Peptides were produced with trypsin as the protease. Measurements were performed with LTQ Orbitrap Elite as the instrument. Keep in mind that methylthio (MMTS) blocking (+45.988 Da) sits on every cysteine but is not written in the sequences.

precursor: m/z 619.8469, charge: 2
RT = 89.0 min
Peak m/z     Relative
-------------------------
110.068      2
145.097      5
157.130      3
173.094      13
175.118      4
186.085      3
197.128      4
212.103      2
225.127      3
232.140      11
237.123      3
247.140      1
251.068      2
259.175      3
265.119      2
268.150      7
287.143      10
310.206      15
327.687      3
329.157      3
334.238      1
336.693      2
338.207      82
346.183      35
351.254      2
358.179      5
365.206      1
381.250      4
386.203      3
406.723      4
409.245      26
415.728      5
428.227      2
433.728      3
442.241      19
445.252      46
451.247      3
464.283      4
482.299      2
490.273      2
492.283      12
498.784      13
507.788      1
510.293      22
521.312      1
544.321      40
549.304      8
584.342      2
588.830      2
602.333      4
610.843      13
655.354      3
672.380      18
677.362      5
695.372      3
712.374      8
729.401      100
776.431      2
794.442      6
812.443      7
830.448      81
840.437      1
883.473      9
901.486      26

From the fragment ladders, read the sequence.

The precursor appears at m/z 619.8469 with charge 2+; its neutral mass is 1237.679 Da.

For the y series, read from the C-terminus and start from water plus a proton (19.018):
y1 175.118: +156.100 = R
y2 232.140: +57.022 = G
y3 346.183: +114.043 = N
y4 445.252: +99.069 = V
y5 544.321: +99.069 = V
y6 672.380: +128.059 = Q
y7 729.401: +57.021 = G
y8 830.448: +101.047 = T
y9 901.486: +71.038 = A
The gap from the last y ion to the whole peptide (MH+) is 337.20, which corresponds to an unassigned stretch

The b-ion series, read from the N-terminus, with a start of 1.007 (one proton):
b(n) 338.207: +337.200 = an unassigned stretch
b(n) 409.245: +71.038 = A
b(n) 510.293: +101.048 = T
b(n) 695.372: +185.079 = a gap that may be A + N, or G + Q (this step gives no order)
b(n) 794.442: +99.070 = V

That gives [337.200 Da]ATGQVVNGR; these steps do not settle the rest.

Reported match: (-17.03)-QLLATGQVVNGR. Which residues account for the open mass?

337.200: (-17.03)-QLL, 337.200 by calculation
Total: 1237.678 Da calculated, 1237.679 Da from the precursor.

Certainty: 99%
Assignments: {"y1": 175.118, "a2": 197.128, "y2": 232.140, "y3-NH3": 329.157, "y6^2": 336.693, "b3": 338.207, "y3": 346.183, "y7^2": 365.206, "a4": 381.250, "TGQV internal": 386.203, "y8-H2O^2": 406.723, "b4": 409.245, "y8^2": 415.728, "y4-NH3": 428.227, "y9-H2O^2": 442.241, "y4": 445.252, "y9^2": 451.247, "a5": 482.299, "b5-H2O": 492.283, "y10-H2O^2": 498.784, "y10^2": 507.788, "b5": 510.293, "y5": 544.321, "b6-H2O": 549.304, "prec-H2O^2": 610.843, "y6-NH3": 655.354, "y6": 672.380, "b7-H2O": 677.362, "b7": 695.372, "y7-NH3": 712.374, "y7": 729.401, "b8-H2O": 776.431, "b8": 794.442, "y8-H2O": 812.443, "y8": 830.448, "y9-H2O": 883.473, "y9": 901.486}